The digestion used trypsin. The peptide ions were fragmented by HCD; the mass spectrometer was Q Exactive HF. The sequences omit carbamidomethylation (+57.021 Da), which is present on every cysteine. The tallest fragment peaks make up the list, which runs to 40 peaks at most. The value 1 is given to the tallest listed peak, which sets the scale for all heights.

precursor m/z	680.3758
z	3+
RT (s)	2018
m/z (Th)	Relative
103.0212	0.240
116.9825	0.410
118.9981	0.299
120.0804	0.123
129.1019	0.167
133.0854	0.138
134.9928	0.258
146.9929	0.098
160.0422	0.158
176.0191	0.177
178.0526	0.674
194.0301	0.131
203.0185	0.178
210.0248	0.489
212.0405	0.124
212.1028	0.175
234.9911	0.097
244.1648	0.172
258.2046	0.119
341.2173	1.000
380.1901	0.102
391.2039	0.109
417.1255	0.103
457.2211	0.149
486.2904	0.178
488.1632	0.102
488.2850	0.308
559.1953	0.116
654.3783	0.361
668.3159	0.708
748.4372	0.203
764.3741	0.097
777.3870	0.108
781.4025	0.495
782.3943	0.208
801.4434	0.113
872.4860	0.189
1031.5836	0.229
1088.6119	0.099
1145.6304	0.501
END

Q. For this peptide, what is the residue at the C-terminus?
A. That is lysine (K).

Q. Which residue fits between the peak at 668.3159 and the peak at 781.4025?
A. The gap is 113.0866, which matches leucine or isoleucine (L/I), residue mass 113.0841.

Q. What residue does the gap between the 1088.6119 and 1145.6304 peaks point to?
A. For a gap of 57.0185, the match is glycine (G), with residue mass 57.0215.

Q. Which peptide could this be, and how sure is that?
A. {"KCPAPNLLGGPSVFIFPPK": 0.99}

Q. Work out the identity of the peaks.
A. Imm-F = 120.0804, y1-H2O+ = 129.1019, internal PN = 212.1028, y2+ = 244.1648, y3+ = 341.2173, internal PAPN = 380.1901, b7++ = 391.2039, b4+ = 457.2211, y4+ = 488.2850, b6+ = 668.3159, y6+ = 748.4372, b7-NH3+ = 764.3741, b7+ = 781.4025, y9+ = 1031.5836, y10+ = 1088.6119, y11+ = 1145.6304

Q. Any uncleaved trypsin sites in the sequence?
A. The missed-cleavage count is 1, with no cut after K1.

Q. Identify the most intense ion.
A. m/z: 341.2173 | Ion: y3+ | Description: the last 3 residues (PPK), charge 1+